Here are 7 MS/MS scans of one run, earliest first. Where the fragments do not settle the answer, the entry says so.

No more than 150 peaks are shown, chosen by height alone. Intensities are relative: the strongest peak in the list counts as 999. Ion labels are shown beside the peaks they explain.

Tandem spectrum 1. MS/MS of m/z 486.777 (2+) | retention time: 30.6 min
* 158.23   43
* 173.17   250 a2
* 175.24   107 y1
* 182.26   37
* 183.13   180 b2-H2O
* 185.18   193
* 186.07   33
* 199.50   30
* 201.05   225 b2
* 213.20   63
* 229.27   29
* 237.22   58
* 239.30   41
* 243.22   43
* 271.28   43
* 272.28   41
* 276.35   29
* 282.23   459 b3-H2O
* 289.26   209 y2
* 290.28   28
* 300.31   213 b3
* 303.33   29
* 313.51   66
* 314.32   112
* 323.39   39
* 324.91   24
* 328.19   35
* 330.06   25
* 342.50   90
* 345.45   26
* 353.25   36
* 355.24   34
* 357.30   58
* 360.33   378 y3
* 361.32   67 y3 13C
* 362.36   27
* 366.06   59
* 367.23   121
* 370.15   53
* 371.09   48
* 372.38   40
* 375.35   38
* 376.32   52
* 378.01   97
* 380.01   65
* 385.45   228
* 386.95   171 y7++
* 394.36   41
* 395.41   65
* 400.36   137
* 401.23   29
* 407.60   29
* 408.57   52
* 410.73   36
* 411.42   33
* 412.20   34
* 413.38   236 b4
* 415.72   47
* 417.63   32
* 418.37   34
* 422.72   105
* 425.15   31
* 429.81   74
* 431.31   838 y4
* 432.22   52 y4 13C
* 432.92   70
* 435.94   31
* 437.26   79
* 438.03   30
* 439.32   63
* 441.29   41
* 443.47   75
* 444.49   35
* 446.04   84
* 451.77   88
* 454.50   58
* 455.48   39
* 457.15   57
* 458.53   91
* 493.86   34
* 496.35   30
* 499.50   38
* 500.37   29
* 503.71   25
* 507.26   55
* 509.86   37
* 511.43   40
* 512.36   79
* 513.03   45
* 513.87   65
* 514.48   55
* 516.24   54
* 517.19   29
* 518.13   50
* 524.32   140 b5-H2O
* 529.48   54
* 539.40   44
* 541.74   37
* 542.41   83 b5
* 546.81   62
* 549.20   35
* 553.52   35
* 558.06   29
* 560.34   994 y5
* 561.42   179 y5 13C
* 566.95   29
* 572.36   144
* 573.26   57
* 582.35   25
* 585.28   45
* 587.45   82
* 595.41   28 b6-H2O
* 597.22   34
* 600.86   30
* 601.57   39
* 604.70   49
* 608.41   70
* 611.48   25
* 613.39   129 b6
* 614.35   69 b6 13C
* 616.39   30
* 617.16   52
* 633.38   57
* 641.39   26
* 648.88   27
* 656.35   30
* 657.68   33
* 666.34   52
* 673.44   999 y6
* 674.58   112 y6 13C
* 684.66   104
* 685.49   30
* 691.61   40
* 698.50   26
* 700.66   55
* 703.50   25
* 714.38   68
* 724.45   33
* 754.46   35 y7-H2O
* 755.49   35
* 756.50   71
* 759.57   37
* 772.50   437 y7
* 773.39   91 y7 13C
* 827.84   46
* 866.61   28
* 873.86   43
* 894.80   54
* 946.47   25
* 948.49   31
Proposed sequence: VTVLEAANR - confident

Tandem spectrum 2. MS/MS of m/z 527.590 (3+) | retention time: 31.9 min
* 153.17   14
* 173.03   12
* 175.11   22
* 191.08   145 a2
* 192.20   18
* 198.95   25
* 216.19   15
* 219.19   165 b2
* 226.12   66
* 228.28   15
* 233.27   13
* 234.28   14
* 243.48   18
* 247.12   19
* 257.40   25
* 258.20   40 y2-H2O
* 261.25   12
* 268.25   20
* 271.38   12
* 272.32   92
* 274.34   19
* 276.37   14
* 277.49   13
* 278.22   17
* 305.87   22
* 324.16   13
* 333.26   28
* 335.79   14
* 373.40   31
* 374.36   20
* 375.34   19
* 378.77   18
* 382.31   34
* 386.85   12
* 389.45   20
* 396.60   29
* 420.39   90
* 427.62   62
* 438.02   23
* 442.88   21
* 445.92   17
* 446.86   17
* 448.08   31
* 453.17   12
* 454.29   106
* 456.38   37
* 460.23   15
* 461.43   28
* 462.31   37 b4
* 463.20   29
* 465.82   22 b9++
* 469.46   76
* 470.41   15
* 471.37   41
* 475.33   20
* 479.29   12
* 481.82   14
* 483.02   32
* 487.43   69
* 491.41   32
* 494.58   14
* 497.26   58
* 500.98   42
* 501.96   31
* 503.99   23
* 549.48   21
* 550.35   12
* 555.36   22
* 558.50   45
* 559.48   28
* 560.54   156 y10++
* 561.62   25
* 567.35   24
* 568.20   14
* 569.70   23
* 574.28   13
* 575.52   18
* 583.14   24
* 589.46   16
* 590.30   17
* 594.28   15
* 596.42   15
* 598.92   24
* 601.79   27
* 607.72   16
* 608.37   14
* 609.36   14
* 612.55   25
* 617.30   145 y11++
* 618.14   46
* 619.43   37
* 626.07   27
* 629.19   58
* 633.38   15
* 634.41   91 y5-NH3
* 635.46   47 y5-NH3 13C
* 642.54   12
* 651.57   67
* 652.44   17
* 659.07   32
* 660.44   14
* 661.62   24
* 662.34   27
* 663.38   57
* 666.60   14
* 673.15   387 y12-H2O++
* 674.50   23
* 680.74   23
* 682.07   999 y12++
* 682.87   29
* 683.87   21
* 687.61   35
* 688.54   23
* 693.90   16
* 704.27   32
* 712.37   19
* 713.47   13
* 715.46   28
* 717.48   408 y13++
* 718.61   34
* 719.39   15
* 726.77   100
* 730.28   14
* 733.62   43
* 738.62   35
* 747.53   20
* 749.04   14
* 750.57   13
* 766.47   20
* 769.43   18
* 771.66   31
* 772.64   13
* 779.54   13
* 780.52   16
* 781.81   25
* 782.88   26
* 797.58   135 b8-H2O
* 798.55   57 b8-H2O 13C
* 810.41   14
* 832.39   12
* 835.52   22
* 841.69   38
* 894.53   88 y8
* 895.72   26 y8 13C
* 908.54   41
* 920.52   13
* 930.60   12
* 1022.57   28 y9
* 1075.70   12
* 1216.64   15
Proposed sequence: FAENPKAGDEFVEK - confident

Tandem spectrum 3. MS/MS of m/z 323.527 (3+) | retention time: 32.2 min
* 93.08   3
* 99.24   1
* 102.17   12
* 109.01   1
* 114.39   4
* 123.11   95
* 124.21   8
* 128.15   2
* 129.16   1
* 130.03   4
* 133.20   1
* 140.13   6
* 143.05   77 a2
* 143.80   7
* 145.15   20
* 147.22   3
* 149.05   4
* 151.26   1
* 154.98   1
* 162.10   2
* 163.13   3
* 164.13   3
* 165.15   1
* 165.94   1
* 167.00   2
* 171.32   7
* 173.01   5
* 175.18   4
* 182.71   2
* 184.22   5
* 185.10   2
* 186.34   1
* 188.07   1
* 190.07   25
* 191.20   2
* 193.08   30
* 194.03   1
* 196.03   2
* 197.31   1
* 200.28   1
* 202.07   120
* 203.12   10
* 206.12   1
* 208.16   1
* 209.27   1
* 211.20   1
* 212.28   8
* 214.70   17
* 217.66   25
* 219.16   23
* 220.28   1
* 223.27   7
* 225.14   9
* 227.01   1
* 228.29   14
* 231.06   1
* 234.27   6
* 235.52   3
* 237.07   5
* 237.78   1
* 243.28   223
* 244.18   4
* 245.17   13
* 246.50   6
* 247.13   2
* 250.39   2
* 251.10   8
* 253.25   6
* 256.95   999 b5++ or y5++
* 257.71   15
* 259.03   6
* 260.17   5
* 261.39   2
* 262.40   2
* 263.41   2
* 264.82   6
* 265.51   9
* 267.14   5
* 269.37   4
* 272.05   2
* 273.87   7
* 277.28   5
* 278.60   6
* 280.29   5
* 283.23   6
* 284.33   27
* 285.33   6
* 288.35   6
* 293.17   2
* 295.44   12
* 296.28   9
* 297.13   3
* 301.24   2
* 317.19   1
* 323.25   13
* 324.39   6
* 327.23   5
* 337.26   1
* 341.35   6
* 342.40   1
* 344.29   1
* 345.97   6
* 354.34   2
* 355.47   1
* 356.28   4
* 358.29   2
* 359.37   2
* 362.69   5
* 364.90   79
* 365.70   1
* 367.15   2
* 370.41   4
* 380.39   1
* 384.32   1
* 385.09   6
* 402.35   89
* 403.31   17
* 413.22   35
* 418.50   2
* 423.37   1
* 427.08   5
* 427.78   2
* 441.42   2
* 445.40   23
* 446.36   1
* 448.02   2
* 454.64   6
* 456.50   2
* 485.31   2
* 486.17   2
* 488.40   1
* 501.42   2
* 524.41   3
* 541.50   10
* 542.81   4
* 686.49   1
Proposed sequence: VAREGLPAR - unlikely

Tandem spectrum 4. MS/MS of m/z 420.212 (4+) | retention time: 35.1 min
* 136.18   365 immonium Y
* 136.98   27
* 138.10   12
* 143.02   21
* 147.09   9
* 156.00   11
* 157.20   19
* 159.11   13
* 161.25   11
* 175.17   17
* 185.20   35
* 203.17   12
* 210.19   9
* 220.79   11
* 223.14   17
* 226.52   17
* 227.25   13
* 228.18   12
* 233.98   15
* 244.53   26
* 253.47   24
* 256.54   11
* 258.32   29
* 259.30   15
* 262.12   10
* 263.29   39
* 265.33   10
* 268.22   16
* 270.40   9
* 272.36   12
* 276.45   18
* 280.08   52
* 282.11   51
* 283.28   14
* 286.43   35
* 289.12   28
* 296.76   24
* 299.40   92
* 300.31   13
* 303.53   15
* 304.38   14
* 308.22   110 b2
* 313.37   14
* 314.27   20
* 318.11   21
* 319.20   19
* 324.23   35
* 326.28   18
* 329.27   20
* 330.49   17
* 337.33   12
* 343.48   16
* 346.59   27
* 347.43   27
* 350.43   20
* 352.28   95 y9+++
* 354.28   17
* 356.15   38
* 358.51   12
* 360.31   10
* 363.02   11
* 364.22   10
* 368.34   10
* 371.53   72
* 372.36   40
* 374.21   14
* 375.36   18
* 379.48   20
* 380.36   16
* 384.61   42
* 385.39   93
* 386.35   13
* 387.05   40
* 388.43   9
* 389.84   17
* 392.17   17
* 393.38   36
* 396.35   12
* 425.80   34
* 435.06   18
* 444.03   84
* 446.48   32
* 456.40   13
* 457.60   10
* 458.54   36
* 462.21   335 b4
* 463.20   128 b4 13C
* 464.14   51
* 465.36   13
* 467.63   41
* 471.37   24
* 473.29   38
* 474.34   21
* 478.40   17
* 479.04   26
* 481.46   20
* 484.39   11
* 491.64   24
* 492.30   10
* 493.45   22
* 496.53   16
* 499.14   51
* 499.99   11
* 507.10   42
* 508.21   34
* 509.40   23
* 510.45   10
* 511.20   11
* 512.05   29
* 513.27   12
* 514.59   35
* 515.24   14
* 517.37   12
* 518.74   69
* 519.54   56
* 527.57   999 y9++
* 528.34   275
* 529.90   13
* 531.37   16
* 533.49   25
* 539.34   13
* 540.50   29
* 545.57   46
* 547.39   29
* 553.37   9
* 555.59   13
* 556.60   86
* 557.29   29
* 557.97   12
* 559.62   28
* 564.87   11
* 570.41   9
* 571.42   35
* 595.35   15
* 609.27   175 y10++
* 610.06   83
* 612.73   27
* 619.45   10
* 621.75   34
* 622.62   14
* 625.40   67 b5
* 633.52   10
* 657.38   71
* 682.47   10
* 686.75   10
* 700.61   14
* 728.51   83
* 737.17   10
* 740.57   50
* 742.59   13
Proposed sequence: C(cam)FPGYGM(ox)NILKHPK - probable

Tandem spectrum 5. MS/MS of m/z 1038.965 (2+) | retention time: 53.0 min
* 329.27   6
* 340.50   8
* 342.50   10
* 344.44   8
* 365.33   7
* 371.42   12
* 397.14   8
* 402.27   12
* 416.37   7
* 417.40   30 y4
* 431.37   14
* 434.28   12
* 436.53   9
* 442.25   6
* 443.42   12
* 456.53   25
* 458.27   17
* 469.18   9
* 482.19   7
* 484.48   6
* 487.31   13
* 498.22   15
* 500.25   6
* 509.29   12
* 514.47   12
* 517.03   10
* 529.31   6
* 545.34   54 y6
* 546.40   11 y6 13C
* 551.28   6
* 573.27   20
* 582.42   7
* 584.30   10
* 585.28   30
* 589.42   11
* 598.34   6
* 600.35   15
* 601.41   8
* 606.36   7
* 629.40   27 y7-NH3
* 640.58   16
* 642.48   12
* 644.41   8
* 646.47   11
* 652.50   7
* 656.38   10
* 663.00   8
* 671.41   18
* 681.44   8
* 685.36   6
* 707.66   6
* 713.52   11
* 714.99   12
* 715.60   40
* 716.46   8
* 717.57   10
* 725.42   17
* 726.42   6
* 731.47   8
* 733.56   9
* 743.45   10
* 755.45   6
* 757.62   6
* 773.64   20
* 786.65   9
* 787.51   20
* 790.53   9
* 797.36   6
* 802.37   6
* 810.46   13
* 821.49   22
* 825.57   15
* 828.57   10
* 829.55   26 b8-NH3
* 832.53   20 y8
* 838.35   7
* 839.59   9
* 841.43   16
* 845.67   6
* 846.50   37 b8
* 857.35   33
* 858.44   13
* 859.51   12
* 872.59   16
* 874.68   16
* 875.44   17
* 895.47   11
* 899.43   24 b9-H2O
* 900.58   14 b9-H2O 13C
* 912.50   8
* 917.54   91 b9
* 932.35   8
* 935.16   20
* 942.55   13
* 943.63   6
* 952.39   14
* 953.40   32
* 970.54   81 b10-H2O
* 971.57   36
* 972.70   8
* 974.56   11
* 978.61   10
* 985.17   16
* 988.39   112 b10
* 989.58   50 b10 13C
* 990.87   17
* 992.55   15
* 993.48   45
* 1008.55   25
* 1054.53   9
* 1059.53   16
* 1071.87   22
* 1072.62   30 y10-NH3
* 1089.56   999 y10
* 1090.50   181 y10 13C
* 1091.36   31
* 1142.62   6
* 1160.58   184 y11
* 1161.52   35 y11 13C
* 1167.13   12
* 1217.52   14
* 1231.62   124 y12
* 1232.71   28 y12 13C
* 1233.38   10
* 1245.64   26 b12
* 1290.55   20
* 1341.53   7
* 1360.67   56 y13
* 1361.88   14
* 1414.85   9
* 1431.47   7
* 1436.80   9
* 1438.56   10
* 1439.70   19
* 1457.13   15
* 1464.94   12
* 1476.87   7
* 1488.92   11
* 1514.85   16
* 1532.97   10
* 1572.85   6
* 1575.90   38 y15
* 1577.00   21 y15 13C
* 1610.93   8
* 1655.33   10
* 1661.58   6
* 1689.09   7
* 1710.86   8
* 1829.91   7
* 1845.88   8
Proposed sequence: MAADLSQEAAPC(cam)WTGAGQGR - confident

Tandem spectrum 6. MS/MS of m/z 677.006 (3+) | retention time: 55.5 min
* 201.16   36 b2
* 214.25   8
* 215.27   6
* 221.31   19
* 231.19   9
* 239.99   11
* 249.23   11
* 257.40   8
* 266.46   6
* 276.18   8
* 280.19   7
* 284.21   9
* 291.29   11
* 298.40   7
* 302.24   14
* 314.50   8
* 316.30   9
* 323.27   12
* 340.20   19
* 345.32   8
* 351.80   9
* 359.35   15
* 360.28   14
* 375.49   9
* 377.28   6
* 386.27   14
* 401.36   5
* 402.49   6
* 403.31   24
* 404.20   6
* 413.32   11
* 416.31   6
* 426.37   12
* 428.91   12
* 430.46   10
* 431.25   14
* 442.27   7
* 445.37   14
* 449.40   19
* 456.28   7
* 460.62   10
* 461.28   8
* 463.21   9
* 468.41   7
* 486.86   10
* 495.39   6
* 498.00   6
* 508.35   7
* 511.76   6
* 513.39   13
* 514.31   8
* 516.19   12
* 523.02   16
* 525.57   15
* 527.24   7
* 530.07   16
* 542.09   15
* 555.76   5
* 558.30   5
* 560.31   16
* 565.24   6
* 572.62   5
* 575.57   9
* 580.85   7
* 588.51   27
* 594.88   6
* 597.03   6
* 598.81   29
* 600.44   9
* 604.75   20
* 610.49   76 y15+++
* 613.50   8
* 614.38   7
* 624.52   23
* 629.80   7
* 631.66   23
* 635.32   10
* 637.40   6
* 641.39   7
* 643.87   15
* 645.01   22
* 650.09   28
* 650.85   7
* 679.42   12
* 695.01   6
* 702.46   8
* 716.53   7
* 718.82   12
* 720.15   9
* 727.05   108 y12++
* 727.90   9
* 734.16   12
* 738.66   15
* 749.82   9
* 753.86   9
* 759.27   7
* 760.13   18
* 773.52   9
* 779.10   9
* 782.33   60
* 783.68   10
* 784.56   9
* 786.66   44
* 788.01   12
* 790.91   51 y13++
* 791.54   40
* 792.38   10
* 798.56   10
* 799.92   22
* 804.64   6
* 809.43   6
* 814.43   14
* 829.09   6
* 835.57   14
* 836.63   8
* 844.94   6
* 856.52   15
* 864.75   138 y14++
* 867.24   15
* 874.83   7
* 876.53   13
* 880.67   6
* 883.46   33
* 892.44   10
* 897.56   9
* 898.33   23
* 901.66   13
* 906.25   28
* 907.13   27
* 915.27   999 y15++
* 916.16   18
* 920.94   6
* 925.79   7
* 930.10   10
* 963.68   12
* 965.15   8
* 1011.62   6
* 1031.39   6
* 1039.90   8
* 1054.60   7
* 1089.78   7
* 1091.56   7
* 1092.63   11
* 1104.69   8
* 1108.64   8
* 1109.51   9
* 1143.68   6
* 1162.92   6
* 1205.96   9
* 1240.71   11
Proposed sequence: TVTFQQFQEAM(ox)KELGQK - probable

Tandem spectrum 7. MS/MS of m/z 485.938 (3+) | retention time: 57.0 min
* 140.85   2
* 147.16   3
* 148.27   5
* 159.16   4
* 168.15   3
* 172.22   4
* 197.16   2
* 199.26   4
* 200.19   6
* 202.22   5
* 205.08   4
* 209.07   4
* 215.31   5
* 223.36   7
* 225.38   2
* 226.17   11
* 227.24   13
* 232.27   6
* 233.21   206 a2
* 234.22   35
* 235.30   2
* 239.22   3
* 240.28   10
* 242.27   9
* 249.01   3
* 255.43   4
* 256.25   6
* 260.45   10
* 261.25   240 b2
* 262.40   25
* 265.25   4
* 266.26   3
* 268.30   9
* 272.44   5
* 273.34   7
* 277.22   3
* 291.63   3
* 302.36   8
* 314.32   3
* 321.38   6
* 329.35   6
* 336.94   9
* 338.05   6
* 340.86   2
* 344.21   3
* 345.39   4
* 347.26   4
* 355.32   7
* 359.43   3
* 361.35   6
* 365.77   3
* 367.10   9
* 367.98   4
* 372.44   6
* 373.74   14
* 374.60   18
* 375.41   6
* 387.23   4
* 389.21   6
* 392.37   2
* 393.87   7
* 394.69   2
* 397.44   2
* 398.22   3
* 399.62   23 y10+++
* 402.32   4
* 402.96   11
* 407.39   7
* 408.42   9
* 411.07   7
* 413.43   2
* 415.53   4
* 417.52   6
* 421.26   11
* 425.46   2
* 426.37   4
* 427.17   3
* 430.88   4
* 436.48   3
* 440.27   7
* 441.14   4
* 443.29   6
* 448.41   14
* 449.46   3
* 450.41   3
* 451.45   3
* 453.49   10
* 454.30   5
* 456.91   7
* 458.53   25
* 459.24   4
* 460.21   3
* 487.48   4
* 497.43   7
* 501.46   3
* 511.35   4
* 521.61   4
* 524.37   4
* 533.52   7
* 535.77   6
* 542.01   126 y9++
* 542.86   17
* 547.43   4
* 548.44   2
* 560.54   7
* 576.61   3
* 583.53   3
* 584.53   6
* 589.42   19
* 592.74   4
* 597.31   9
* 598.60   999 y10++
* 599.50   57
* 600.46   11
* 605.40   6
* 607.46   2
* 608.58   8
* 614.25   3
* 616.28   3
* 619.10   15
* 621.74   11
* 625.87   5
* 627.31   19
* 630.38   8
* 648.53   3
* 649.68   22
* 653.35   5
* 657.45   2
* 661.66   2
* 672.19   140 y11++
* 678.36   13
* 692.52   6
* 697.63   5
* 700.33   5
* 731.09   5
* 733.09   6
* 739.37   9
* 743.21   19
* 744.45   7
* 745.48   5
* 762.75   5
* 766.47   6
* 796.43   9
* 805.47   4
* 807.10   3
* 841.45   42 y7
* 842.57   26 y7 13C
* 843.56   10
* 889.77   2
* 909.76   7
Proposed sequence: LFIIKPSGFYDR - confident

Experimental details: Sample source (organism): Sus scrofa domesticus. Recorded for this sample: strain: Pietrain; material: epididymal spermatozoa; health: mature fertile; fraction: gel band 17; extract: SDS extraction, SDS-PAGE in-gel tryptic digest. Protease for the digest: trypsin. The mass spectrometer used was LTQ Orbitrap Velos, with CID as the fragmentation method. Fragment tolerance: 0.5 m/z.